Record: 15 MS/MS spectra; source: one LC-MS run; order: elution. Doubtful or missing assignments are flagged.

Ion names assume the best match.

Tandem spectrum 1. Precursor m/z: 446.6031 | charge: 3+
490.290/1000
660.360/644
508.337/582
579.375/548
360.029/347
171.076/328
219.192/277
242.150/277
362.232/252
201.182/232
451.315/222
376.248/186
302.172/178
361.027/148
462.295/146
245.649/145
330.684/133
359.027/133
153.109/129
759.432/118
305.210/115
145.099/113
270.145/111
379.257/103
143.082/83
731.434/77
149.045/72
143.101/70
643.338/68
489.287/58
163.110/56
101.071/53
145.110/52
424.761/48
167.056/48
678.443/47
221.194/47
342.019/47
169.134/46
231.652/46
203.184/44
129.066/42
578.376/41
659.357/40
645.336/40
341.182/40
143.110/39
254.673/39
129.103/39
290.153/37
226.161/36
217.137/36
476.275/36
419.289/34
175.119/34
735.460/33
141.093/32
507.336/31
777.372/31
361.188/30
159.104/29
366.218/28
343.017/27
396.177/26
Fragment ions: 451.315 is y1 +K[iTRAQ8plex], 226.161 is y1^2, 508.337 is y2 +G, 254.673 is y2^2, 579.375 is y3 +A, 678.443 is y4 +V, 735.460 is y5 +G, 424.761 is y6^2 +P[Oxidation], 362.232 is b1 +[iTRAQ8plex]-G, 490.290 is b2 +Q, 660.360 is b4 +P[Oxidation]G, 759.432 is b5 +V, 643.338 is b4-NH3, 462.295 is a2, 731.434 is a5, 129.066 is AG internal, 143.082 is P[Oxidation]G-CO internal, 171.076 is P[Oxidation]G internal, 270.145 is P[Oxidation]GV internal, 341.182 is P[Oxidation]GVA internal, 101.071 is Q immonium, 305.210 is intact tag
First choice: [iTRAQ8plex]-GQP[Oxidation]GVAGK[iTRAQ8plex] (highly likely)
Elemental formula: C44[13C]14H100N16[15N]2O17
Bond coverage: 7 of 7
Order not fixed by the main ion series: none

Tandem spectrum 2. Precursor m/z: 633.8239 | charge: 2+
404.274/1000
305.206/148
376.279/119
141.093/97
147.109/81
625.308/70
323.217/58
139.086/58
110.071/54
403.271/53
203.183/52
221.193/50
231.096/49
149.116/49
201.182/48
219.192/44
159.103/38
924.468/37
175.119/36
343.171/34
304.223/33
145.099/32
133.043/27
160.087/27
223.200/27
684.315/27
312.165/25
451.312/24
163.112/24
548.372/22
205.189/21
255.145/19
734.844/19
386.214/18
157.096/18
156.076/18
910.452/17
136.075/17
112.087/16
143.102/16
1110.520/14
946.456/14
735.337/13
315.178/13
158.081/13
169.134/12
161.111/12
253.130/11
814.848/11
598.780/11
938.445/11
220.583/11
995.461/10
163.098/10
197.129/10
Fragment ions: 175.119 is y1 +R, 924.468 is y10, 1110.520 is y12 +GE, 343.171 is b3 +RGE, 938.445 is b10, 995.461 is b11 +G, 255.145 is y2-NH3, 312.165 is y3-NH3, 315.178 is a3, 910.452 is a10, 625.308 is p-NH3^2, 112.087 is R-NH3 immonium
First choice: RGEPGPMGGVGPR (more likely than not)

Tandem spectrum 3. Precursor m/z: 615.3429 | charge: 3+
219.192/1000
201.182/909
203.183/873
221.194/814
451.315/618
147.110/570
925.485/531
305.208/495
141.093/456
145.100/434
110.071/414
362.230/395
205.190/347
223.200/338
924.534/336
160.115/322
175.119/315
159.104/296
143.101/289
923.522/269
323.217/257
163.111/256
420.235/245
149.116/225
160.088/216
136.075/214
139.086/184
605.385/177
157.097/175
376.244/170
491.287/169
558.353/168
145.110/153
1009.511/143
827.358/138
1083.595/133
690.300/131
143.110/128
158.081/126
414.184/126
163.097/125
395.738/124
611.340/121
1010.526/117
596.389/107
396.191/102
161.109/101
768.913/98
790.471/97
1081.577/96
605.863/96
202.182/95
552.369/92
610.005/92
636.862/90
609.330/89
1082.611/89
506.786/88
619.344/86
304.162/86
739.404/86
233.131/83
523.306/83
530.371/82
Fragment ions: 175.119 is y1 +R, 304.162 is y2 +E, 690.300 is y5 +EEQ, 827.358 is y6 +H, 414.184 is y6^2, 790.471 is b4, 395.738 is b4^2, 609.330 is p-NH3^3, 110.071 is H immonium
First choice: [iTRAQ8plex]-RTVEILHEEQER selected as M+1 (less likely)

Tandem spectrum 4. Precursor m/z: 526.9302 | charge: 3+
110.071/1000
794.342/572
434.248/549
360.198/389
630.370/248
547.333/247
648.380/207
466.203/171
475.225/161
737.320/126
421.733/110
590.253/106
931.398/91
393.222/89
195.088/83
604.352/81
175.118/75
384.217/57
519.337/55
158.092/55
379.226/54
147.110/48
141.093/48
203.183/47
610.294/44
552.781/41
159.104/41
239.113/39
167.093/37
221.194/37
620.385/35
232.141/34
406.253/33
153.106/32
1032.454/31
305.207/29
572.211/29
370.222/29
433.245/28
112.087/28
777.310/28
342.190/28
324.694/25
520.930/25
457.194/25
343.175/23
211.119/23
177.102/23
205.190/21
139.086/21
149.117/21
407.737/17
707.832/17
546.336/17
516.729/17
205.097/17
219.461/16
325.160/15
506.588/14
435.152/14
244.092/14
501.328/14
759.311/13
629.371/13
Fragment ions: 175.118 is y1 +R, 232.141 is y2 +G, 360.198 is y3 +Q, 475.225 is y4 +D, 590.253 is y5 +D, 737.320 is y6 +F, 794.342 is y7 +G, 931.398 is y8 +H, 466.203 is y8^2, 1032.454 is y9 +T, 516.729 is y9^2, 434.248 is b1 +[iTRAQ8plex]-E, 547.333 is b2 +I, 648.380 is b3 +T, 393.222 is b4^2 +H, 421.733 is b5^2 +G, 552.781 is b7^2 +FD, 610.294 is b8^2 +D, 158.092 is y1-NH3, 342.190 is y3-H2O, 343.175 is y3-NH3, 777.310 is y7-NH3, 457.194 is y8-H2O^2, 630.370 is b3-H2O, 384.217 is b4-H2O^2, 406.253 is a1, 519.337 is a2, 620.385 is a3, 520.930 is p-H2O^3, 167.093 is HG-CO internal, 177.102 is GF-CO internal, 195.088 is HG internal, 205.097 is GF internal, 211.119 is TH-CO internal, 239.113 is TH internal, 244.092 is DQ internal, 435.152 is GFDD internal, 110.071 is H immonium, 112.087 is R-NH3 immonium
First choice: [iTRAQ8plex]-EITHGFDDQGR (almost certain)
Elemental formula: C60[13C]7H103N20[15N]O23
Bond coverage: 10 of 10
Order not fixed by the main ion series: none

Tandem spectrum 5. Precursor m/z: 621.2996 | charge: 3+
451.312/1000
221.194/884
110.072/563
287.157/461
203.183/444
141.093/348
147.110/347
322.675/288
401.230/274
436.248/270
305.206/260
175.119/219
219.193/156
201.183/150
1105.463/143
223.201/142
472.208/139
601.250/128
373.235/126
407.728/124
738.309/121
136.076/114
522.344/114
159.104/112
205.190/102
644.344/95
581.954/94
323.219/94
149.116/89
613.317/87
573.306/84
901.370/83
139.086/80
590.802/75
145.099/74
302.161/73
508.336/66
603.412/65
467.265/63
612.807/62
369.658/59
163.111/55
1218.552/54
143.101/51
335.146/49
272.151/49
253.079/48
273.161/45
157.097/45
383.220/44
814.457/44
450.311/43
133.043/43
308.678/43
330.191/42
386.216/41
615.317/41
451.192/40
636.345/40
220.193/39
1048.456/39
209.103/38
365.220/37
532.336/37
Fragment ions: 175.119 is y1 +R, 335.146 is y2 +C[Carbamidomethyl], 472.208 is y3 +H, 601.250 is y4 +E, 738.309 is y5 +H, 369.658 is y5^2, 901.370 is y6 +Y, 451.192 is y6^2, 1048.456 is y7 +F, 1105.463 is y8 +G, 1218.552 is y9 +I, 436.248 is b1 +[iTRAQ8plex]-M, 573.306 is b2 +H, 287.157 is b2^2, 644.344 is b3 +A, 322.675 is b3^2, 814.457 is b5 +IG, 407.728 is b5^2, 110.072 is H immonium, 133.043 is C(cam) immonium, 136.076 is Y immonium
First choice: [iTRAQ8plex]-MHAIGFYHEHC[Carbamidomethyl]R (almost certain)
Elemental formula: C75[13C]7H120N25[15N]O20S2
Bond coverage: 11 of 11
Order not fixed by the main ion series: none

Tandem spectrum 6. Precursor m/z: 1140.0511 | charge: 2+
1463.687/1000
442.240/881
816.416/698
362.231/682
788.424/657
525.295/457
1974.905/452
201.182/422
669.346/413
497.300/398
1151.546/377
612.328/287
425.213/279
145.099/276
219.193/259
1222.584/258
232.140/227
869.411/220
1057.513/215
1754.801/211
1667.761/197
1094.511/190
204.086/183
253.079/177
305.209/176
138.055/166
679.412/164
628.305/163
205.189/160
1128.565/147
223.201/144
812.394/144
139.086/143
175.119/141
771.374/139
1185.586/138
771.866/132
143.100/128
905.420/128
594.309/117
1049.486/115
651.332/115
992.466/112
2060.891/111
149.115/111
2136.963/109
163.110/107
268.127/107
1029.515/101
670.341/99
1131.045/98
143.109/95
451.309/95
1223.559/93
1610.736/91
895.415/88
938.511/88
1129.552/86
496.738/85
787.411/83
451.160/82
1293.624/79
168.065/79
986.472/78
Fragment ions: 175.119 is y1 +R, 442.240 is y4 +P[Oxidation]GP, 628.305 is y6 +GE, 812.394 is y8 +P[Oxidation]A, 869.411 is y9 +G, 1094.511 is y11 +PQ, 1151.546 is y12 +G, 1222.584 is y13 +A, 1293.624 is y14 +A, 1463.687 is y16 +P[Oxidation]G, 1610.736 is y17 +F, 1667.761 is y18 +G, 1754.801 is y19 +S, 362.231 is b1 +[iTRAQ8plex]-G, 525.295 is b2 +Y, 612.328 is b3 +S, 669.346 is b4 +G, 816.416 is b5 +F, 986.472 is b7 +P[Oxidation]G, 1057.513 is b8 +A, 1128.565 is b9 +A, 1185.586 is b10 +G, 425.213 is y4-NH3, 594.309 is b3-H2O, 651.332 is b4-H2O, 497.300 is a2, 788.424 is a5, 1131.045 is p-H2O^2, 268.127 is P[Oxidation]GP internal
First choice: [iTRAQ8plex]-GYSGFP[Oxidation]GAAGPQGP[Oxidation]AGEP[Oxidation]GPR (more likely than not)

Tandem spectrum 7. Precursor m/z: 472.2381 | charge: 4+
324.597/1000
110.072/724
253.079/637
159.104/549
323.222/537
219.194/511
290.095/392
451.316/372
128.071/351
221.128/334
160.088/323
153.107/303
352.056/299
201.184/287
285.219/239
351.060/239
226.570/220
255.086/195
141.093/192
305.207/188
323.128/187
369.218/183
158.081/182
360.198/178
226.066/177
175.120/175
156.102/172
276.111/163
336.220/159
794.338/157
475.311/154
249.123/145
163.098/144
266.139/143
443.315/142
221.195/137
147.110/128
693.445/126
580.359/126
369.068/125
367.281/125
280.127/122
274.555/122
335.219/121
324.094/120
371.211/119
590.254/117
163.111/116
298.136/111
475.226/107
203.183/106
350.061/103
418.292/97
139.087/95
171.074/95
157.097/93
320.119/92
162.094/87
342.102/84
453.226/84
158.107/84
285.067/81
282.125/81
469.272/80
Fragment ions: 175.120 is y1 +R, 360.198 is y3 +QG, 475.226 is y4 +D, 590.254 is y5 +D, 794.338 is y7 +GF, 418.292 is b1 +[iTRAQ8plex]-I, 475.311 is b2 +G, 371.211 is b4^2 +HE, 469.272 is b6-H2O^2, 110.072 is H immonium
First choice: [iTRAQ8plex]-IGHEITHGFDDQGR (more likely than not)

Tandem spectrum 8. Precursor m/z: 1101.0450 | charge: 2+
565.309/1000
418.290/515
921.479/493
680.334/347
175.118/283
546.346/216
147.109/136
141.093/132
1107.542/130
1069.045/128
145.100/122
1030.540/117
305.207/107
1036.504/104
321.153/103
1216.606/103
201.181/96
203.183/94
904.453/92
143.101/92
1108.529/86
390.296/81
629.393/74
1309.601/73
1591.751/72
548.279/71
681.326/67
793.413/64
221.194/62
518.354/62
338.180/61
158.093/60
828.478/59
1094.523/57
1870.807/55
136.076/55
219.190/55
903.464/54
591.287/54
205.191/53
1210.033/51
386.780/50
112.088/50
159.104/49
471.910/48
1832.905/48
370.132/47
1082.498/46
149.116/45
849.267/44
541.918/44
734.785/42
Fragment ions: 175.118 is y1 +R, 338.180 is y2 +Y, 565.309 is y4 +NL, 680.334 is y5 +N[Deamidated], 793.413 is y6 +I, 921.479 is y7 +Q, 1036.504 is y8 +N[Deamidated], 1107.542 is y9 +A, 1309.601 is y11 +SD, 418.290 is b1 +[iTRAQ8plex]-L, 546.346 is b2 +Q, 158.093 is y1-NH3, 321.153 is y2-NH3, 548.279 is y4-NH3, 904.453 is y7-NH3, 629.393 is b3-CH4SO, 1030.540 is b7-CH4SO, 1216.606 is b9-CH4SO, 390.296 is a1, 518.354 is a2, 1069.045 is p-CH4SO^2, 112.088 is R-NH3 immonium, 136.076 is Y immonium
First choice: [iTRAQ8plex]-LQM[Oxidation]AQSDAN[Deamidated]QIN[Deamidated]NLYR (almost certain)
Elemental formula: C85[13C]7H149N26[15N]O33S
Bond coverage: 11 of 15
Order not fixed by the main ion series: M3-Q5, S6-D7, N13-L14

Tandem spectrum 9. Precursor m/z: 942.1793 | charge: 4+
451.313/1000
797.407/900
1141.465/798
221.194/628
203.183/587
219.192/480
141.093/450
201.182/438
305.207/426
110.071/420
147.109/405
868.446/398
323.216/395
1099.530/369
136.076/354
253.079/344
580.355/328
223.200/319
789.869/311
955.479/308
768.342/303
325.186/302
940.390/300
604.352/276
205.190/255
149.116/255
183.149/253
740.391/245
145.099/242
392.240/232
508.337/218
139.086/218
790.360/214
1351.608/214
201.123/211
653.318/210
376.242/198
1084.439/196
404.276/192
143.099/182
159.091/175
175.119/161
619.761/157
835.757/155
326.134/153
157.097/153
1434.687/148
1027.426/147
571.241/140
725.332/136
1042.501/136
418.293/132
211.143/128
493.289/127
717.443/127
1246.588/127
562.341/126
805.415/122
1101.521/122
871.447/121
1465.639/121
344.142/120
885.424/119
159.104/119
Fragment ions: 451.313 is y1 +K[iTRAQ8plex], 580.355 is y2 +E, 740.391 is y3 +C[Carbamidomethyl], 797.407 is y4 +G, 868.446 is y5 +A, 955.479 is y6 +S, 1042.501 is y7 +S, 1099.530 is y8 +G, 1246.588 is y9 +F, 1434.687 is y11 +TS, 392.240 is b1 +[iTRAQ8plex]-S, 493.289 is b2 +T, 653.318 is b3 +C[Carbamidomethyl], 768.342 is b4 +N[Deamidated], 940.390 is b6 +GD, 1027.426 is b7 +S, 1084.439 is b8 +G, 1141.465 is b9 +G, 1351.608 is b11 +PL, 1465.639 is b12 +N, 562.341 is y2-H2O, 183.149 is PL-CO internal, 211.143 is PL internal, 325.186 is PLN internal, 136.076 is Y immonium
First choice: [iTRAQ8plex]-STC[Carbamidomethyl]N[Deamidated]GDSGGPLNLN[Deamidated]GM[Oxidation]TYGITSFGSSAGC[Carbamidomethyl]EK[iTRAQ8plex] (highly likely); else [iTRAQ8plex]-STC[Carbamidomethyl]N[Deamidated]GDSGGPLNLNGM[Oxidation]TYGITSFGSSAGC[Carbamidomethyl]EK[iTRAQ8plex] selected as M+1 (less likely)
Either deamidation, or the instrument picked a heavier isotope.
Elemental formula: C141[13C]14H245N41[15N]2O59S3
Bond coverage: 20 of 30
Order not fixed by the main ion series: G5-D6, P10-L11, L13-I20, T21-S22

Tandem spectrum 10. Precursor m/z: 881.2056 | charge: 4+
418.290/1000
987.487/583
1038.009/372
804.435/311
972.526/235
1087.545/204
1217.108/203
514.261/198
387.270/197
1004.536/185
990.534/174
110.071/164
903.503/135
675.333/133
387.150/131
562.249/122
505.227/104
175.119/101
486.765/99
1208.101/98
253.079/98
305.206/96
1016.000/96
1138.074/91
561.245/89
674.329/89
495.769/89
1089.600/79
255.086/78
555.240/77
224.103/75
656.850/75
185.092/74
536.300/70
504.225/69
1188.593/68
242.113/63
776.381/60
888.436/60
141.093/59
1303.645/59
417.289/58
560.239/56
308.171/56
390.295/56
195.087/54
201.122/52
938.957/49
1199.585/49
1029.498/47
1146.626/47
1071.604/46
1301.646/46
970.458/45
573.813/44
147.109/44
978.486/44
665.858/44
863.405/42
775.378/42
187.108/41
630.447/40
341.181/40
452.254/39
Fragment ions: 175.119 is y1 +R, 387.270 is y3 +VL, 1004.536 is y10, 1303.645 is y13 +PSD, 888.436 is y17^2, 938.957 is y18^2 +T, 987.487 is y19^2 +P, 1038.009 is y20^2 +T, 1087.545 is y21^2 +V, 1138.074 is y22^2 +T, 1188.593 is y23^2 +T, 1217.108 is y24^2 +G, 418.290 is b1 +[iTRAQ8plex]-L, 804.435 is b5, 903.503 is b6 +V, 990.534 is b7 +S, 1089.600 is b8 +V, 1146.626 is b9 +G, 978.486 is y19-H2O^2, 1029.498 is y20-NH3^2, 1208.101 is y24-H2O^2, 1301.646 is y26-NH3^2, 972.526 is b7-H2O, 1071.604 is b8-H2O, 390.295 is a1, 185.092 is PS internal, 187.108 is VS internal, 201.122 is TV internal, 387.150 is PSSD internal
First choice: [iTRAQ8plex]-LPSSDVSVGTTVTPTGW[Oxidation]GRPSDSASGISDVLR (about even); else [iTRAQ8plex]-LPSSDVSVGTTVTPTGWGRP[Oxidation]SDSASGISDVLR (less likely)
Too few site-determining ions to place the modification firmly.

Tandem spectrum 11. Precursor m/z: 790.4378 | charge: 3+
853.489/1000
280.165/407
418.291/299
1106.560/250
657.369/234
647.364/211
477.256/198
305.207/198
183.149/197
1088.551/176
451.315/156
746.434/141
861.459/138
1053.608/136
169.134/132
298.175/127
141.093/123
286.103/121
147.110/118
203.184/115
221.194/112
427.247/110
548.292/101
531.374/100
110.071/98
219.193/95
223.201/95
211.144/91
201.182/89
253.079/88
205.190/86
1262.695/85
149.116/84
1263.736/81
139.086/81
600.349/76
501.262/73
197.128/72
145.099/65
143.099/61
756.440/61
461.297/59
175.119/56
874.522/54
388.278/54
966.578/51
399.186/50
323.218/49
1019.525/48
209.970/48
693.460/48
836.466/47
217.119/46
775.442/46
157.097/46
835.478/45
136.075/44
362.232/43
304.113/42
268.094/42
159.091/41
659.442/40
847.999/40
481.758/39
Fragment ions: 175.119 is y1 +R, 600.349 is y6, 657.369 is y7 +G, 756.440 is y8 +V, 853.489 is y9 +P, 427.247 is y9^2, 966.578 is y10 +I, 1053.608 is y11 +S, 1263.736 is y13 +PI, 362.232 is b1 +[iTRAQ8plex]-G, 477.256 is b2 +N[Deamidated], 548.292 is b3 +A, 647.364 is b4 +V, 746.434 is b5 +V, 861.459 is b6 +D, 1019.525 is b8 +TG, 1106.560 is b9 +S, 835.478 is y9-H2O, 836.466 is y9-NH3, 1088.551 is b9-H2O, 157.097 is VG internal, 169.134 is PV-CO internal, 183.149 is PI-CO internal, 197.128 is PV internal, 211.144 is PI internal, 280.165 is SPI-H2O internal, 298.175 is SPI internal
First choice: [iTRAQ8plex]-GN[Deamidated]AVVDTGSPISIPVGPGTLGR (almost certain)
Elemental formula: C96[13C]7H173N28[15N]O34
Bond coverage: 15 of 21
Order not fixed by the main ion series: T7-G8, P10-I11, P17-G21

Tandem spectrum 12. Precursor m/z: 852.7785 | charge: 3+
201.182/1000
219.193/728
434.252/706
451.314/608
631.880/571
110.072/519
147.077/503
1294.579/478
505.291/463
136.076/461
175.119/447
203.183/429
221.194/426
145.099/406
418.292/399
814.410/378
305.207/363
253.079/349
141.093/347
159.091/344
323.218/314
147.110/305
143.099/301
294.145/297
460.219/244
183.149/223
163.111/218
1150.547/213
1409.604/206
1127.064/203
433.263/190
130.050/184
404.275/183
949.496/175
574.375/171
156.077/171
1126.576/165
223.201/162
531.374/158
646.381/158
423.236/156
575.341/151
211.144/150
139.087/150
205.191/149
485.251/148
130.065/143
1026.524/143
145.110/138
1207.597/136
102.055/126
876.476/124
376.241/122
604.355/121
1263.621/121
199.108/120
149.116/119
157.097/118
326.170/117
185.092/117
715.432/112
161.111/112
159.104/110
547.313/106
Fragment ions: 175.119 is y1 +R, 423.236 is y3 +FT, 814.410 is y6 +YVE, 1294.579 is y10, 1409.604 is y11 +N[Deamidated], 1026.524 is y14^2 +PIK[iTRAQ8plex], 434.252 is b1 +[iTRAQ8plex]-E, 505.291 is b2 +A, 715.432 is b4 +PI, 574.375 is b5^2 +K[iTRAQ8plex], 631.880 is b6^2 +N[Deamidated], 102.055 is E immonium, 136.076 is Y immonium
First choice: [iTRAQ8plex]-EAPIK[iTRAQ8plex]N[Deamidated]SMFDYVEFTR (almost certain)
Elemental formula: C102[13C]14H178N26[15N]2O34S
Bond coverage: 8 of 15
Order not fixed by the main ion series: P3-I4, S7-D10, Y11-E13, F14-T15

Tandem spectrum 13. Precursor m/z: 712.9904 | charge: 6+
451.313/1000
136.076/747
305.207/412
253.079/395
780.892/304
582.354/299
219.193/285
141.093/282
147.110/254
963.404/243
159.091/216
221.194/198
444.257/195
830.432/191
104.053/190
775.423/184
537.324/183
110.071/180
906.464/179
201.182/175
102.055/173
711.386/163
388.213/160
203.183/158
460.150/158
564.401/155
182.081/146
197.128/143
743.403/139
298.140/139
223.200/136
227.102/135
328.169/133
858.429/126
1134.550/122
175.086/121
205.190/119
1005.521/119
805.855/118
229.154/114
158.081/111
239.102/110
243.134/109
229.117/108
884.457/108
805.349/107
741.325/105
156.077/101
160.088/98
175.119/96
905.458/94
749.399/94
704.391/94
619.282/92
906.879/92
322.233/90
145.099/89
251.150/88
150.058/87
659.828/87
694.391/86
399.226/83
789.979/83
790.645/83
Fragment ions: 451.313 is y1 +K[iTRAQ8plex], 582.354 is y2 +M, 711.386 is y3 +E, 619.282 is b7^2, 741.325 is b9^2 +EN[Deamidated], 805.349 is b11^2 +GA, 963.404 is b14^2 +SDN, 102.055 is E immonium, 104.053 is M immonium, 110.071 is H immonium, 136.076 is Y immonium, 159.091 is W immonium, 305.207 is intact tag, 805.855 is b11^2+i
First choice: [iTRAQ8plex]-N[Deamidated]WGHHWNEN[Deamidated]GASDNPC[Carbamidomethyl]SDIYAGPEAFSEIEMK[iTRAQ8plex] (less likely); else [iTRAQ8plex]-NWGHHWN[Deamidated]EN[Deamidated]GASDNPC[Carbamidomethyl]SDIYAGPEAFSEIEMK[iTRAQ8plex] (less likely)
Too few site-determining ions to place the modification firmly.

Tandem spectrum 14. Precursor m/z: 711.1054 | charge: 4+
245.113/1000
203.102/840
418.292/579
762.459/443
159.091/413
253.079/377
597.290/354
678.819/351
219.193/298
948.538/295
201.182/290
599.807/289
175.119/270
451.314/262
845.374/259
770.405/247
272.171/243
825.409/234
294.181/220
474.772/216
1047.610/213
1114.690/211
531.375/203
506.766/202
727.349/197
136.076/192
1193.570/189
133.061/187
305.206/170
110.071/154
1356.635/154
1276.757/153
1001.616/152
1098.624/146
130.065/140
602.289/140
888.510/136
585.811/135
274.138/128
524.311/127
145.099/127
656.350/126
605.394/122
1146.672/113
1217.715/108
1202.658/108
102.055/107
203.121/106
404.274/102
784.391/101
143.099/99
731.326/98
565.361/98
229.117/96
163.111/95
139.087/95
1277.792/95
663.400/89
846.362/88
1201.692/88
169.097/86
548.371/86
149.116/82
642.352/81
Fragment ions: 175.119 is y1 +R, 272.171 is y2 +P, 602.289 is y5 +SNE, 731.326 is y6 +E, 845.374 is y7 +N, 404.274 is b1 +[iTRAQ8plex]-V, 506.766 is b6^2, 599.807 is b7^2 +W, 656.350 is b8^2 +I, 770.405 is b10^2 +LD, 102.055 is E immonium, 110.071 is H immonium, 159.091 is W immonium
First choice: [iTRAQ8plex]-VLDHENWILDLDEVNESNEPR selected as M+1 (almost certain)
Elemental formula: C116[13C]7H190N33[15N]O43
Bond coverage: 10 of 20
Order not fixed by the main ion series: L2-N6, L9-D10, L11-V14, S17-E19

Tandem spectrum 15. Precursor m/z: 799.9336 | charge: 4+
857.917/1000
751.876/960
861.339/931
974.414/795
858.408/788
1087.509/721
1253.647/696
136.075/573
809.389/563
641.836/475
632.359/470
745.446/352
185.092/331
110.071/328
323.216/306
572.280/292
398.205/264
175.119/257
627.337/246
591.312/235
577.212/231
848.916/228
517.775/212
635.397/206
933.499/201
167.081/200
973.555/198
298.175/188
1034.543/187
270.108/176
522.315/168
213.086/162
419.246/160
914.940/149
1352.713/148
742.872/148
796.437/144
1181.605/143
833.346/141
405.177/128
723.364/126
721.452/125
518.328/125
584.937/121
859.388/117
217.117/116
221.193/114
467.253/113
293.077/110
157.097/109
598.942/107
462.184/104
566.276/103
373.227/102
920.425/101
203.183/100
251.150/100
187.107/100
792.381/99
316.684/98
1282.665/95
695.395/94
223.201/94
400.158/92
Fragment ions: 175.119 is y1 +R, 522.315 is y4 +PHL, 635.397 is y5 +L, 1253.647 is y11, 627.337 is y11^2, 1352.713 is y12 +V, 518.328 is b2 +[iTRAQ8plex]-NV, 632.359 is b3 +N, 745.446 is b4 +I, 973.555 is b6 +ID, 110.071 is H immonium
First choice: [iTRAQ8plex]-NVNIIDVDGN[Deamidated]GITTIVPGTFTDLPHLR (more likely than not); else [iTRAQ8plex]-NVNIIDVDGNGITTIVPGTFTDLPHLR selected as M+1 (less likely)
Either deamidation, or the instrument picked a heavier isotope.

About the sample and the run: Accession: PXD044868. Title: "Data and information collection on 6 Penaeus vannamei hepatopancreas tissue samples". The sample was taken from Penaeus vannamei. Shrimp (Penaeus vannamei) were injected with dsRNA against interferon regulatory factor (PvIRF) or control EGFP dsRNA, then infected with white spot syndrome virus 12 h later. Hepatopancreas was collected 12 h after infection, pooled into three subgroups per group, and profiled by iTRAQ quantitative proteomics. The sample: material: hepatopancreas; treatment: white spot syndrome virus infection; time: 12 h post infection. Digestion enzyme: trypsin. Measured on Q Exactive HF.